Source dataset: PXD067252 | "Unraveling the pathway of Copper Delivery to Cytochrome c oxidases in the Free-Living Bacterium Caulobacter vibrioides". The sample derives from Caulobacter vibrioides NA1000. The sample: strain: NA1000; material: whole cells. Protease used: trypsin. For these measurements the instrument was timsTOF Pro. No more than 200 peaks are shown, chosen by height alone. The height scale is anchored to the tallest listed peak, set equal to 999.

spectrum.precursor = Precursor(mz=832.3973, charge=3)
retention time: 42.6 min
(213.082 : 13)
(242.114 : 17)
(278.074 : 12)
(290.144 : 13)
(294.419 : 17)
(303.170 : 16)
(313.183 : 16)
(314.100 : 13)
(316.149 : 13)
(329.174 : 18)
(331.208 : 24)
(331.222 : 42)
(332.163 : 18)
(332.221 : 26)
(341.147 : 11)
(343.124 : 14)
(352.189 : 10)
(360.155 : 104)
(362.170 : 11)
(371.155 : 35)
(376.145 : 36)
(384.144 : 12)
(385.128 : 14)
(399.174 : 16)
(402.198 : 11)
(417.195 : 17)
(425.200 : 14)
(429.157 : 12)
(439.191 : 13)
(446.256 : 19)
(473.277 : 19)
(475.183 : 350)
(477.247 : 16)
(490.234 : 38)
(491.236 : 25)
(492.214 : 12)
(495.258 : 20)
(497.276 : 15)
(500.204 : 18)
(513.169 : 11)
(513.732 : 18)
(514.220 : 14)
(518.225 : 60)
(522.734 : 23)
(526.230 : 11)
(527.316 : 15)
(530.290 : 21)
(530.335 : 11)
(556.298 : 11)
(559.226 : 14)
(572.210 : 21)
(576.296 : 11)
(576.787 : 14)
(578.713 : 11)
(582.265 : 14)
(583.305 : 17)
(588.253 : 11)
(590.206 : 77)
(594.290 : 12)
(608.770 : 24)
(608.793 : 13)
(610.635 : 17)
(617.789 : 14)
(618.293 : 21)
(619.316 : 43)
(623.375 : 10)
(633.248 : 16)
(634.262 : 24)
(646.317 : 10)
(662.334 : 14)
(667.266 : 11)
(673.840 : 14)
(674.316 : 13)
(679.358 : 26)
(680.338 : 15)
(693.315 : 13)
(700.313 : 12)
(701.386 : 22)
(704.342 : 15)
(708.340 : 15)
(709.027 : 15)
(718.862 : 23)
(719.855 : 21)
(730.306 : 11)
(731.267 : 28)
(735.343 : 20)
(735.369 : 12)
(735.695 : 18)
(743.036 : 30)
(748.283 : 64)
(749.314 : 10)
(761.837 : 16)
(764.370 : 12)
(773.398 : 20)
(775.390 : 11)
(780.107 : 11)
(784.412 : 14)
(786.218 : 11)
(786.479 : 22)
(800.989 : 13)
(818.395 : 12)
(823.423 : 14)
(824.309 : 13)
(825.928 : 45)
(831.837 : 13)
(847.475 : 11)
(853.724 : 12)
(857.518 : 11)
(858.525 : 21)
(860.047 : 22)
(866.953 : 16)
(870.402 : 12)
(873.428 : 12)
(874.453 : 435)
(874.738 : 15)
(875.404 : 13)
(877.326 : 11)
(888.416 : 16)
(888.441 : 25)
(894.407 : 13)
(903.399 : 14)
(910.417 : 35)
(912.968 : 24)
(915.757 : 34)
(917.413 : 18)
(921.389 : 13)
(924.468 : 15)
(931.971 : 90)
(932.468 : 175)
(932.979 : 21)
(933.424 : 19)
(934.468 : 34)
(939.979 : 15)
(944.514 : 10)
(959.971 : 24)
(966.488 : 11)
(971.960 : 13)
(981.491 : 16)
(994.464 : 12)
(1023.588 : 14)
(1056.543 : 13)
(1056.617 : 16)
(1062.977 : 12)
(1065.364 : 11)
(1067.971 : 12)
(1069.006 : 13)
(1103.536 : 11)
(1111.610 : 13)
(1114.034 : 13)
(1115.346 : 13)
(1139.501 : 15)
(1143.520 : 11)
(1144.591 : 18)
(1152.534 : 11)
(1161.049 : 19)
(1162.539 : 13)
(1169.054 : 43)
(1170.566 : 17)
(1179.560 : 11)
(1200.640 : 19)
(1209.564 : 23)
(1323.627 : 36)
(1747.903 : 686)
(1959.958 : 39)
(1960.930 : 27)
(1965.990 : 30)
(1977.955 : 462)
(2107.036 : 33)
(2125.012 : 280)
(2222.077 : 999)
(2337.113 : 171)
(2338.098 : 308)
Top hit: SADPFDDPTILGNYLATEEDRR [0.99]
Molecular formula: C107H163N29O40
Monoisotopic mass: 2494.1612 Da
Share of listed intensity explained: 67%
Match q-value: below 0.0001
Protein match: Choline dehydrogenase (CCNA_02725, A0A0H3CBD0)
Position in protein: 400-421
Assignments:
331.22 y2
446.26 y3
704.34 y5
495.26 y8²⁺
576.79 y9²⁺
1323.63 y11
718.86 y12²⁺
775.39 y13²⁺
825.93 y14²⁺
1747.90 y15
874.45 y15²⁺
931.97 y16²⁺
1977.96 y17
2125.01 y18
2222.08 y19
2337.11 y20
1169.05 y20²⁺
371.16 b4
518.23 b5
633.25 b6
748.28 b7
1161.05 b21²⁺
1959.96 y17-H2O
1960.93 y17-NH3
2107.04 y18-H2O
500.20 b5-H2O
1152.53 b21-NH3²⁺
490.23 a5
360.16 int. DPF
475.18 int. DPFD
491.24 a5+i
932.47 y16²⁺+i
2338.10 y20+i